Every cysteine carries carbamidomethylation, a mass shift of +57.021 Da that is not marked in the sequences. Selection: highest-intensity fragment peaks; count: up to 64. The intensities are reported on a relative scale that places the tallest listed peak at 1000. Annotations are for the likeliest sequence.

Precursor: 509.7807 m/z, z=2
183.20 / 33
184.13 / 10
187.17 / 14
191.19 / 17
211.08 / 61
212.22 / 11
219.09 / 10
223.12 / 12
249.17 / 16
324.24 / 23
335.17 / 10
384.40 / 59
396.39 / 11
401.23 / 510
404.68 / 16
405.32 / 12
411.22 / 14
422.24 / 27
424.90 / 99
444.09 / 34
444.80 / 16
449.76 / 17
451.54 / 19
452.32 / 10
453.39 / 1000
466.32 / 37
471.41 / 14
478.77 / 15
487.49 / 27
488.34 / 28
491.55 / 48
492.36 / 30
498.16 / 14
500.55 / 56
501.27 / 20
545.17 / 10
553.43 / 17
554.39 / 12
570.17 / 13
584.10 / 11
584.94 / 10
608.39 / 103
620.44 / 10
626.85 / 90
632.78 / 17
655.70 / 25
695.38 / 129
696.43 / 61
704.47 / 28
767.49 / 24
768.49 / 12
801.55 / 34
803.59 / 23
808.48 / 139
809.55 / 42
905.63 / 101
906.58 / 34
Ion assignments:
m/z 422.24: y4+
m/z 608.39: y5+ +W
m/z 695.38: y6+ +S
m/z 808.48: y7+ +I
m/z 905.63: y8+ +P
m/z 453.39: y8++
m/z 211.08: b2+ +IP
m/z 324.24: b3+ +I
m/z 767.49: b7-H2O+
m/z 183.20: a2+
m/z 696.43: y6+ iso1
m/z 768.49: b7-H2O+ iso1
m/z 809.55: y7+ iso1
m/z 906.58: y8+ iso1
First choice: IPISWSTSK [very high]
Elemental formula: C47H75N11O14
Calculated mass: 1017.5495 Da
Intensity explained: 54%
Bond coverage: 5 of 8
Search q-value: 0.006
Protein: Complex 1 LYR protein domain-containing protein (Tb10.61.1790, Q388C0)
Organism: Trypanosoma brucei
Precursor neutral mass: 1017.547 Da

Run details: The sample was sourced from Trypanosoma brucei brucei TREU927. Recorded for this sample: strain: TREU927; material: affinity-purified mitoribosomal small subunit assembly intermediate. The sample was digested using trypsin. Spectra from LTQ Orbitrap Elite. Fragment m/z values are accurate only to about 0.5.